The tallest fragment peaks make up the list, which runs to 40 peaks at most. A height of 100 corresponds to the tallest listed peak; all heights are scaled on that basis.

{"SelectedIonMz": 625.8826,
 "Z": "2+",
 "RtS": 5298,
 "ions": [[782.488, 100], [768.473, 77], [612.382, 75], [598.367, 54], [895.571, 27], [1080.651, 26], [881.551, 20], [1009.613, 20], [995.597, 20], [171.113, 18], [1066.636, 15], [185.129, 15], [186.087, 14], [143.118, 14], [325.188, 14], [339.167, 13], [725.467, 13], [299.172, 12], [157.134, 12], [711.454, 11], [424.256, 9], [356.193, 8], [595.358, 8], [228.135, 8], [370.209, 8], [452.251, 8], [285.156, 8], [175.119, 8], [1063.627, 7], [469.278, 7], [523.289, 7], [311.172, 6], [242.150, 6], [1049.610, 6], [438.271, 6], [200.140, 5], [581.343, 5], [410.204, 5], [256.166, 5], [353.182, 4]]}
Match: AVANLGLPINLR
Estimated confidence: almost certain
Mods: none
Calculated monoisotopic mass: 1249.7507 Da
Mass error: -0.0 ppm
Intensity explained: 60%
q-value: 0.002
Neutral mass: 1249.751 Da
Residues whose order the peaks leave open: A1-V2, P8-L11
Annotated peaks:
143.12: a2
171.11: b2
175.12: y1
186.09: int AN
200.14: int NL-CO
228.14: int NL
242.15: b3
285.16: int VAN
299.17: int ANL
325.19: int PIN
339.17: b4-NH3
356.19: b4
438.27: int LPIN
452.25: b5-NH3
469.28: b5
595.36: y5-NH3
612.38: y5
725.47: y6
782.49: y7
895.57: y8
1009.61: y9
1063.63: y10-NH3
1080.65: y10

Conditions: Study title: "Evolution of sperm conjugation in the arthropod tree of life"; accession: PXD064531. The sample: organism: Cuerna striata; material: spermatostyles (pooled from several males); extract: SDS-PAGE gel slice, in-gel tryptic digest; fraction: gel slice 3. The proteins underwent trypsin digestion. Acquired on Orbitrap Fusion Lumos.